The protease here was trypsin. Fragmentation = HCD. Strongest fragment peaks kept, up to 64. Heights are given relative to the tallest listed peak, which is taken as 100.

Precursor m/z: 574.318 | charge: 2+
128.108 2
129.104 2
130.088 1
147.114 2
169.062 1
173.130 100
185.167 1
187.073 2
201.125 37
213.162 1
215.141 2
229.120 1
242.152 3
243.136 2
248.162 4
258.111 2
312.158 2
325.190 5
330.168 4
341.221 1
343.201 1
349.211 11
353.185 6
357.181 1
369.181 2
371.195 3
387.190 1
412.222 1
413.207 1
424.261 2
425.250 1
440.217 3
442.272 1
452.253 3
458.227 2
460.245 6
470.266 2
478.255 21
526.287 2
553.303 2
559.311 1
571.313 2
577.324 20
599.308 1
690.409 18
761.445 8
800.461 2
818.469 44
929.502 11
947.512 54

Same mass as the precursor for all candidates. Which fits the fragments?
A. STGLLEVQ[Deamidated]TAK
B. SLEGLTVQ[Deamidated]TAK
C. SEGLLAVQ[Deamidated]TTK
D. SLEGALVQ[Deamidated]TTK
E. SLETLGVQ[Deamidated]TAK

(D)
The number of matched b and y ions is 1 for A, 7 for B, 8 for C, 14 for D and 5 for E.

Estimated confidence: 99%
Annotated peaks:
mz,ion
173.130,a2
947.512,y9
818.469,y8
201.125,b2
478.255,y4
577.324,y5
690.409,y6
929.502,y9-H2O
349.211,y3
761.445,y7
460.245,y4-H2O
330.168,b3
248.162,y2
440.217,b5-H2O
371.195,int. LEGA
242.152,int. GAL
258.111,int. EGA
147.114,y1
243.136,int. LE
215.141,int. LE-CO
129.104,y1-H2O
571.313,b6
553.303,b6-H2O
458.227,b5
187.073,int. EG
312.158,b3-H2O
369.181,b4-H2O
800.461,y8-H2O
387.190,b4
559.311,y5-H2O
229.120,int. VQ[Deamidated]
169.062,int. EG-H2O
213.162,int. LV
185.167,int. LV-CO
341.221,int. GALV
130.088,y1-NH3